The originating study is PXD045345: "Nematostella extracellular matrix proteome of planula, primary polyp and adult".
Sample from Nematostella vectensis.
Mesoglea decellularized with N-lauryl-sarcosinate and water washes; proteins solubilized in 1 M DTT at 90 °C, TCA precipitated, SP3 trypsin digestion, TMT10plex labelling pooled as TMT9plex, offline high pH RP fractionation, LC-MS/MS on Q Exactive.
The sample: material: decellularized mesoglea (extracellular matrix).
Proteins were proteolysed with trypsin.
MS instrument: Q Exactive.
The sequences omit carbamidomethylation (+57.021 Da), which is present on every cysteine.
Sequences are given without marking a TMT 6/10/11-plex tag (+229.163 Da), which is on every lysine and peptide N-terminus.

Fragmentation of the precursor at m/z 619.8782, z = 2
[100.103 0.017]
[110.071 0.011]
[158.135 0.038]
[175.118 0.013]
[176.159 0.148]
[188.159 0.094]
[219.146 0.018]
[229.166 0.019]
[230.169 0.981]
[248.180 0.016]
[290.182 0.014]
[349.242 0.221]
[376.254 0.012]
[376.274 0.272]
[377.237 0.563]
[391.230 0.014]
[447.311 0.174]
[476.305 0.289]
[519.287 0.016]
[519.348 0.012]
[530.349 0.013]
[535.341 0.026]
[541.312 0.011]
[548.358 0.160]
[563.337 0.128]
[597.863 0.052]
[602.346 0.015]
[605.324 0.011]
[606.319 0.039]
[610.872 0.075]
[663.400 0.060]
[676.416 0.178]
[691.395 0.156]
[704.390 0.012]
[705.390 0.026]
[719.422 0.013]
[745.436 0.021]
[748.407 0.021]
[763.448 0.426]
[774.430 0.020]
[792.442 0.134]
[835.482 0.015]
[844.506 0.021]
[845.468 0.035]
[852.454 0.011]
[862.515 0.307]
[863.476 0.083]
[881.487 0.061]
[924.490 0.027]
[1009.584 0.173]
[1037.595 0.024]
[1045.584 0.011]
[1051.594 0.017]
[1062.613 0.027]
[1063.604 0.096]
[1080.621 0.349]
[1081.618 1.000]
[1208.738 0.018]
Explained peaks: whole tag 230.169, a1 349.242, y1 376.274, b1 377.237, y2 447.311, b2 476.305, y3-H2O 530.349, a3 535.341, y3 548.358, b3 563.337, b4-H2O 602.346, parent-H2O(2+) 610.872, a5 663.400, y5 676.416, b5 691.395, y6-H2O 745.436, y6 763.448, b6-H2O 774.430, b6 792.442, a7 835.482, y7-H2O 844.506, b7-H2O 845.468, y7 862.515, b7 863.476
Best match: FVSGATAK
Chance of being right: 99%
Also possible: nothing close
Formula: C51[13C]8H97N11[15N]2O15 | Precursor mass error: -1.4 ppm | Bond coverage: 6 of 7 | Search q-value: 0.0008 | Source protein: Rieske domain-containing protein (NEMVEDRAFT_v1g86396, A7RMA2) | Organism: Nematostella vectensis | Residues whose order the peaks leave open: G4-A5